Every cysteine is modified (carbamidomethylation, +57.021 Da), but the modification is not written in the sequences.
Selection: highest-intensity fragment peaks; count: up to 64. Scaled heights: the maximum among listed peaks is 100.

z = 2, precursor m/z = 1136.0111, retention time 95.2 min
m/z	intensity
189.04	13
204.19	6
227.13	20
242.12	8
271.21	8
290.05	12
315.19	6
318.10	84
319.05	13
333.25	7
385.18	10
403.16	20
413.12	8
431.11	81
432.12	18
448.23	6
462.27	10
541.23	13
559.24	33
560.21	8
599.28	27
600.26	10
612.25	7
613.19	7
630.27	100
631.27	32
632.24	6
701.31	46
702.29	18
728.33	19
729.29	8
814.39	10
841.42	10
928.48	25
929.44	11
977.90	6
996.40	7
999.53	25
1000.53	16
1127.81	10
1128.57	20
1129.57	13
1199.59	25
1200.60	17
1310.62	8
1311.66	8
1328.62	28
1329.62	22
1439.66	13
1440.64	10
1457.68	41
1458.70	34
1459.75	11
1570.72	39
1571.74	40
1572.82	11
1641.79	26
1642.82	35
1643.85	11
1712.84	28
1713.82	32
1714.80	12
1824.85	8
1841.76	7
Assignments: 189.04 [b1], 204.19 [y2], 290.05 [a2], 315.19 [y3-H2O], 318.10 [b2], 333.25 [y3], 403.16 [a3], 413.12 [b3-H2O], 431.11 [b3], 432.12 [b3 isotope], 462.27 [y4], 541.23 [b4-H2O], 559.24 [b4], 560.21 [b4 isotope], 599.28 [y5], 600.26 [y5 isotope], 612.25 [b5-H2O], 630.27 [b5], 631.27 [b5 isotope], 701.31 [b6], 702.29 [b6 isotope], 728.33 [y6], 729.29 [y6 isotope], 814.39 [b7], 841.42 [y7], 928.48 [y8], 929.44 [y8 isotope], 977.90 [y18++], 999.53 [y9], 1000.53 [y9 isotope], 1127.81 [precursor-NH3++], 1128.57 [y10], 1129.57 [y10 isotope], 1199.59 [y11], 1200.60 [y11 isotope], 1310.62 [y12-H2O], 1328.62 [y12], 1329.62 [y12 isotope], 1439.66 [y13-H2O], 1457.68 [y13], 1458.70 [y13 isotope], 1570.72 [y14], 1571.74 [y14 isotope], 1641.79 [y15], 1712.84 [y16], 1713.82 [y16 isotope]
First choice: [Formyl]-CELQAALEEAEASLEHEEGK [45%]; or [Formyl]-CEIQAALEEAEASLEHEEGK [45%]
Measured neutral mass: 2270.008 Da

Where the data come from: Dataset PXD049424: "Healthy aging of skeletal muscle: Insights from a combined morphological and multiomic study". The sample was obtained from Homo sapiens. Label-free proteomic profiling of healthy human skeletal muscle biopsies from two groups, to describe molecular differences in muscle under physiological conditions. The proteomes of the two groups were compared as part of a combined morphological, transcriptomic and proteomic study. The sample: material: skeletal muscle biopsy; clinical group: healthy (no neuromuscular disorder); extract: whole tissue protein lysate, tryptic digest. The proteins had been digested by trypsin. Which instrument and fragmentation? Orbitrap Fusion Lumos and HCD. Fragment tolerance: 0.5 m/z.